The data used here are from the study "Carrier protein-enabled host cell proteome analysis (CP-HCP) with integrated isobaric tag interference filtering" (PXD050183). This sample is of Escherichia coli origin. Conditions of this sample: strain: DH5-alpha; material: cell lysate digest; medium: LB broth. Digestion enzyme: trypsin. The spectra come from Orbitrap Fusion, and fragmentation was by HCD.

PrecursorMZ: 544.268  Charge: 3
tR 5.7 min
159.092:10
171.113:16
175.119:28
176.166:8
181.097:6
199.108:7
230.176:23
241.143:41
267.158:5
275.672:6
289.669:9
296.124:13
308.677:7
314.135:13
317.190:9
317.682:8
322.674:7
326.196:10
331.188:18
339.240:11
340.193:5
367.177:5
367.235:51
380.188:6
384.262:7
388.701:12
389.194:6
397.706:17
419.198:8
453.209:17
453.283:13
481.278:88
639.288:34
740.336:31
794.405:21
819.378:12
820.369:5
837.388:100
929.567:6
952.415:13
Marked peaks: 837.388 y6 | 481.278 b2 | 367.235 b1 | 241.143 b2++ | 639.288 y4 | 740.336 y5 | 175.119 y1 | 794.405 b5 | 331.188 b4-H2O++ | 397.706 b5++ | 453.209 y3 | 171.113 internal PT-CO | 952.415 y7 | 453.283 a2 | 296.124 internal PTD-H2O | 314.135 internal PTD | 819.378 y6-H2O | 388.701 b5-H2O++ | 339.240 a1 | 159.092 imm(W) | 289.669 b3++ | 419.198 y6++ | 199.108 internal PT | 389.194 b5-NH3++ | 181.097 internal PT-H2O | 820.369 y6-NH3 | 340.193 b4++
Leading candidate: [TMT6plex]-HNPTDPTWYDR
Estimated probability: 99%
PTMs: a TMT 6/10/11-plex tag on the N-terminus
Elemental formula: C70[13C]4H104N19[15N]O22
Calculated mass: 1629.7739 Da
Explained intensity: 85%
Bonds covered: 9 of 10
Protein: Transketolase 2 (tktB, P33570)
Taxon: Escherichia coli
Measured neutral mass: 1629.782 Da